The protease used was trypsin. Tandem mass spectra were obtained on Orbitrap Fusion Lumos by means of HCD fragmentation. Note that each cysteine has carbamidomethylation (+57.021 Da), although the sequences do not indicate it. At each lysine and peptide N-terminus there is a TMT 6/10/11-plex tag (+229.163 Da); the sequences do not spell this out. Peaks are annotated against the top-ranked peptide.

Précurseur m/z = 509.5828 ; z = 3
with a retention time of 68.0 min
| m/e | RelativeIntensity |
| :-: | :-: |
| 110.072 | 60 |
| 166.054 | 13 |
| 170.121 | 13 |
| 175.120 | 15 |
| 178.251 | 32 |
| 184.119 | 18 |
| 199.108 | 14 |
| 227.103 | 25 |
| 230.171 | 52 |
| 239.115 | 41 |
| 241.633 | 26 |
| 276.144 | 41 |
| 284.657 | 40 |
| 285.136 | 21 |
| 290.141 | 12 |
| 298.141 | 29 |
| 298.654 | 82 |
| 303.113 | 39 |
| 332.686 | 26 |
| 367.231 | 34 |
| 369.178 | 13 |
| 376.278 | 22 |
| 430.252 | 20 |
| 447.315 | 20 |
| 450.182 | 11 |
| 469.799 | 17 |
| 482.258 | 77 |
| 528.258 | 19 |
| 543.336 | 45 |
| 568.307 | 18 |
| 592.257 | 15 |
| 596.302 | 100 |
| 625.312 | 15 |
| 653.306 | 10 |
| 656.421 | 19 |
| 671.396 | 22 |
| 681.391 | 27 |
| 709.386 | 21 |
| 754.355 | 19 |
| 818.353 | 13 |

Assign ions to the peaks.
y1+ 166.05 | y2+ 303.11 | y3+ 450.18 | y5+ 592.26 | y7+ 818.35 | b1+ 367.23 | b1++ 184.12 | b2+ 482.26 | b2++ 241.63 | b3+ 596.30 | b3++ 298.65 | b4+ 709.39 | y2-CH4SO+ 239.12 | y5-CH4SO+ 528.26 | y7-CH4SO+ 754.36 | b3-NH3++ 290.14 | a3+ 568.31 | a4+ 681.39 | int PE-CO 199.11 | int PE 227.10 | int FH 285.14 | int PEA 298.14 | int PEAA 369.18 | int PEAAFH 653.31 | immonium H 110.07 | tag ion 230.17

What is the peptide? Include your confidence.
HDNLPEAAFHM(ox) (0.95); alternatively HDNLPEAAFH(ox)M (0.05)
The site of the modification is ambiguous.

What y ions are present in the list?
y1, y2, y3, y5 and y7.

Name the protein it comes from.
ATP synthase subunit beta (atpD, B8FZ34), residues 439 to 449.